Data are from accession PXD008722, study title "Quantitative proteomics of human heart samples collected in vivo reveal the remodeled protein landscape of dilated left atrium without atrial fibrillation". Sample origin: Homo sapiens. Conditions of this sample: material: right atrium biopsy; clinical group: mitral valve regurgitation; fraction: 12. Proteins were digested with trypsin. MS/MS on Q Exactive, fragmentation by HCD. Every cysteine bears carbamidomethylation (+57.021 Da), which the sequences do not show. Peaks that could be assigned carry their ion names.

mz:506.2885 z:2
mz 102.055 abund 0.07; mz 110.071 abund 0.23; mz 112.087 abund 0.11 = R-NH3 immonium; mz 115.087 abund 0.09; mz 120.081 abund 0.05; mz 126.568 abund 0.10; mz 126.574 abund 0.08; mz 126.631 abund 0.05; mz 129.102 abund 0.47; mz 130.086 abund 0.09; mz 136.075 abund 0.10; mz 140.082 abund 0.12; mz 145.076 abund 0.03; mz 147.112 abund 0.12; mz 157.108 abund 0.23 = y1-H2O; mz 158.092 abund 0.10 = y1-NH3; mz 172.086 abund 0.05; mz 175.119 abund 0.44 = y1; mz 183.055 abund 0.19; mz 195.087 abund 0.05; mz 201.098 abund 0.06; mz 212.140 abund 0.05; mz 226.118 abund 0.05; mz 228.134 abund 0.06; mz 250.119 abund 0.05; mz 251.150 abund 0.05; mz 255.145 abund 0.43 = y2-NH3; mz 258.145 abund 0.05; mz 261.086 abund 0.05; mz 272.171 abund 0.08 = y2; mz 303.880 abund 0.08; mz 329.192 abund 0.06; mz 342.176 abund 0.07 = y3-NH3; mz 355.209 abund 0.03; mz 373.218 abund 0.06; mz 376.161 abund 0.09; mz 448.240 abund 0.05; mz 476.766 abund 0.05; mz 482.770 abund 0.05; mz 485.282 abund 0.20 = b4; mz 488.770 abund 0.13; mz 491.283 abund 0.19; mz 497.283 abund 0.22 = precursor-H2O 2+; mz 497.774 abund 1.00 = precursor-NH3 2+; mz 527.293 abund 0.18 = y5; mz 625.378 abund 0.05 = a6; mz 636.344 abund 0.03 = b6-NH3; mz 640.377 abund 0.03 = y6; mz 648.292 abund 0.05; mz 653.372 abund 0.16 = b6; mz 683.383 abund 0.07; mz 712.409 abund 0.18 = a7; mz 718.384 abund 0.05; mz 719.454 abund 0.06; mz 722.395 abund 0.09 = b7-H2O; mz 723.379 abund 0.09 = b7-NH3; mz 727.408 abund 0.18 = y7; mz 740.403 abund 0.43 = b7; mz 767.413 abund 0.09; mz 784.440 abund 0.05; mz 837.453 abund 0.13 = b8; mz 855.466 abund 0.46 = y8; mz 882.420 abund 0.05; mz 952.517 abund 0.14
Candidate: RQSLPASPR 99%
Monoisotopic mass: 1010.5621 Da | Precursor mass error: +0.3 ppm | Backbone bonds with an ion: 7 of 8 | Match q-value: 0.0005 | Source protein: MAP7 domain-containing protein 1 (MAP7D1, Q3KQU3) | Protein positions: 440-448 | Measured neutral mass: 1010.562 Da | Order not shown by the fragments: P5-A6